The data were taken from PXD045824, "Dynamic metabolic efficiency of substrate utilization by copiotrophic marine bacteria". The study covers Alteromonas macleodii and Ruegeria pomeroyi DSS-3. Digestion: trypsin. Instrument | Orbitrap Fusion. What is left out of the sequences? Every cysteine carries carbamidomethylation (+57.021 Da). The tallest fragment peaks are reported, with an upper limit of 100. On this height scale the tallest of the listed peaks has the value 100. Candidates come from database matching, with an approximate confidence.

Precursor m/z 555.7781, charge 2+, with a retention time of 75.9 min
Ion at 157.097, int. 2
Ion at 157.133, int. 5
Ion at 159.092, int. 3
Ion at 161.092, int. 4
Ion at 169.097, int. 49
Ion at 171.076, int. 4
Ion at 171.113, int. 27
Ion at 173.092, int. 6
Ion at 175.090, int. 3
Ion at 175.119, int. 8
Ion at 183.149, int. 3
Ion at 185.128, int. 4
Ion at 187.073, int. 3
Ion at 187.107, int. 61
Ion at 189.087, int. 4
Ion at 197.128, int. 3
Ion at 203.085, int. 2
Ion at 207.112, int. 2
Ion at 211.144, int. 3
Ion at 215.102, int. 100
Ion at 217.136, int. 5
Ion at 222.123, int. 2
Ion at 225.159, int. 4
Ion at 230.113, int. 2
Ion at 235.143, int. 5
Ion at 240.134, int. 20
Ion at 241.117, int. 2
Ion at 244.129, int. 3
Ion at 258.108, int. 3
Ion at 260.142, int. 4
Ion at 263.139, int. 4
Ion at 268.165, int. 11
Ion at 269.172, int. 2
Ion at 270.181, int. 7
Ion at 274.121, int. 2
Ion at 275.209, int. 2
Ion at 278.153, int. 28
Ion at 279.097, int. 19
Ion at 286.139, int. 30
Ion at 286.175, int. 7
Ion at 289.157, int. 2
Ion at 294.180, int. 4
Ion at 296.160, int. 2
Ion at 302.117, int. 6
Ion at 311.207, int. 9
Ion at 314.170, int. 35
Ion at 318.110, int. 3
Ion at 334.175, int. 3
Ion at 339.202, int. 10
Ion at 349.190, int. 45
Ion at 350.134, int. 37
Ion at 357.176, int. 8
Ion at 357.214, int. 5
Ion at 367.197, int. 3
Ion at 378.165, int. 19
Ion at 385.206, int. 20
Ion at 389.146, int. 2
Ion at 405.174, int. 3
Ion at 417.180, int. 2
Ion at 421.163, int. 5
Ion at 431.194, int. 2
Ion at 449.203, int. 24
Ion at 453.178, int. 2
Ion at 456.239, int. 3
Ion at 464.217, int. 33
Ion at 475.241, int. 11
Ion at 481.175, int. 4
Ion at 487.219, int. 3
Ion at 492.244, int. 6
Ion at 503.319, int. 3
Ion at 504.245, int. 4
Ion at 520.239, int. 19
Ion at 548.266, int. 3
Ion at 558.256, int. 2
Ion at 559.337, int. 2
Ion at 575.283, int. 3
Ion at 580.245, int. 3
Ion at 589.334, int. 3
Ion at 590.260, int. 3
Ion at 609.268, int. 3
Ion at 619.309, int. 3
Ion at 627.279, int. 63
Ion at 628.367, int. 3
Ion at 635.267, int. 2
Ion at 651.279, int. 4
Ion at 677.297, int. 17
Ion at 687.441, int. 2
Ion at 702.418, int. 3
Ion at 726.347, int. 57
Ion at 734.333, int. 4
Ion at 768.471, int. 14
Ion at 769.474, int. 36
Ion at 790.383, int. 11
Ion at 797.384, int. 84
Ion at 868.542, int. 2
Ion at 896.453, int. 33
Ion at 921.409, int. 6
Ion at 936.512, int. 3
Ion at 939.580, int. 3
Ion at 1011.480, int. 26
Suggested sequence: VDVAVYDAMK
How sure: near certain, 99%
Modified residues: none | Mass error: -0.9 ppm | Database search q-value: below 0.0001 | Protein's organism: Ruegeria pomeroyi | Observed mass: 1109.542 Da | Stretches of unproven order: M9-K10
Fragment annotation: 215.102 is b2, 797.384 is y7, 627.279 is y5, 187.107 is a2, 726.347 is y6, 349.190 is y3, 350.134 is internal YDA, 314.170 is b3, 464.217 is y4, 896.453 is y8, 286.139 is internal DVA, 278.153 is y2, 171.113 is internal VA, 1011.480 is y9, 449.203 is internal AVYD, 385.206 is b4, 279.097 is internal YD, 378.165 is internal VYD, 286.175 is a3, 270.181 is internal VAV, 357.214 is a4, 235.143 is internal VY-CO, 263.139 is internal VY, 260.142 is y2-H2O, 481.175 is internal YDAM, 318.110 is internal DAM, 187.073 is internal DA, 609.268 is y5-H2O, 334.175 is internal AVY, 175.090 is internal AM-CO, 367.197 is b4-H2O, 203.085 is internal AM, 296.160 is b3-H2O
Likely interfering peptide: TAAYLVSIDR, charge 2, m/z 554.80; its peaks: 173.092 is b2, 175.119 is y1, 244.129 is b3, 589.334 is y5, 702.418 is y6, 936.512 is y8